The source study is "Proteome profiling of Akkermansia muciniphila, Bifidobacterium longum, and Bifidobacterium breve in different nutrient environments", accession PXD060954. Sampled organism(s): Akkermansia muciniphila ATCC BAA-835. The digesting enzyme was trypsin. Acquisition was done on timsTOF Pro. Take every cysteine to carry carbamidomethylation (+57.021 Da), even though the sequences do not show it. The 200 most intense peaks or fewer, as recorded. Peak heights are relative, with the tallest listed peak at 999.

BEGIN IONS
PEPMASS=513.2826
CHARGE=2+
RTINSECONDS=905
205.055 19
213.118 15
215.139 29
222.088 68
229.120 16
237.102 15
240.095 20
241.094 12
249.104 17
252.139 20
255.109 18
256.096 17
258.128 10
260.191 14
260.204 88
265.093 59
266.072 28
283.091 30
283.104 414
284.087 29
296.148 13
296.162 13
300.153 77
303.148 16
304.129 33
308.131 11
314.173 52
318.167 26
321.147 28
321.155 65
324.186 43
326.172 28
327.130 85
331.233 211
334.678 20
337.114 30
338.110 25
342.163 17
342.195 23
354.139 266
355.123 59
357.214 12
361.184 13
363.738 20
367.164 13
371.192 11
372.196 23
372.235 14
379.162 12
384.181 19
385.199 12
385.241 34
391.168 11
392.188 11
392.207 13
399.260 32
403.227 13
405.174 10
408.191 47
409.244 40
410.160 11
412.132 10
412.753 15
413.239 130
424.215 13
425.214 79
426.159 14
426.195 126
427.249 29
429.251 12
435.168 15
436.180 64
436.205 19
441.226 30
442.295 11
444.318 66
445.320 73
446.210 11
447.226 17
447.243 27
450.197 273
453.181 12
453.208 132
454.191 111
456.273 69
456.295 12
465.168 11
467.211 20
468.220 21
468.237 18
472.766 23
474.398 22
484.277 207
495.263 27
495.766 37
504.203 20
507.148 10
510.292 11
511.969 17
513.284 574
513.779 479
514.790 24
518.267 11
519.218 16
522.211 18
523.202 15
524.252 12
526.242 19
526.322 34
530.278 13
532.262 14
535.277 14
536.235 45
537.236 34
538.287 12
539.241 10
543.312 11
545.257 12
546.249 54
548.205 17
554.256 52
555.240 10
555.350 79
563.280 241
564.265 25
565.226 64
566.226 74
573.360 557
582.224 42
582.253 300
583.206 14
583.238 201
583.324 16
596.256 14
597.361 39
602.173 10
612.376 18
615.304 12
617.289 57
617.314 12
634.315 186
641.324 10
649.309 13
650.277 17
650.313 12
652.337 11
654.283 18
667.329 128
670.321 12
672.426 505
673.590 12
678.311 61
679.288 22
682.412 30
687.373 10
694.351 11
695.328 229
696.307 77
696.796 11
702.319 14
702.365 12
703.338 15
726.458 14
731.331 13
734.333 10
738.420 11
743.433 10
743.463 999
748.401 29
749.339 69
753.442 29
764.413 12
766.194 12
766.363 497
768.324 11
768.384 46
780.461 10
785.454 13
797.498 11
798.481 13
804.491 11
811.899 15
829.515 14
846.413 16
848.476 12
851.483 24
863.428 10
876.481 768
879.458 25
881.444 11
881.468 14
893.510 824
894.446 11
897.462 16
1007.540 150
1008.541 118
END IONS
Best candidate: D(-h2o)NAAVEIAIK
Certainty: highly likely
Modified residues: dehydration on D1
Formula: C45H76N12O15
Calculated monoisotopic mass: 1024.5553 Da
Protein: Uncharacterized protein (Amuc_1213, B2URF3)
Residues: 50-59
Species: Akkermansia muciniphila
Precursor neutral mass: 1024.551 Da
Order not fixed by the main ion series: D1-A3
Peak assignments: 331.233 y3 +AIK, 444.318 y4 +I, 573.360 y5 +E, 672.426 y6 +V, 743.463 y7 +A, 372.235 y7^2+, 283.104 b3 +D(-h2o)NA, 354.139 b4 +A, 453.208 b5 +V, 582.253 b6 +E, 695.328 b7 +I, 766.363 b8 +A, 879.458 b9 +I, 555.350 y5-18, 265.093 b3-18, 266.072 b3-17, 337.114 b4-17, 436.180 b5-17, 565.226 b6-17, 678.311 b7-17, 749.339 b8-17, 255.109 a3, 425.214 a5, 554.256 a6, 513.284 precursor^2+, 296.162 internal EIA-18, 300.153 internal AVE, 314.173 internal EIA, 371.192 internal AAVE, 413.239 internal AVEI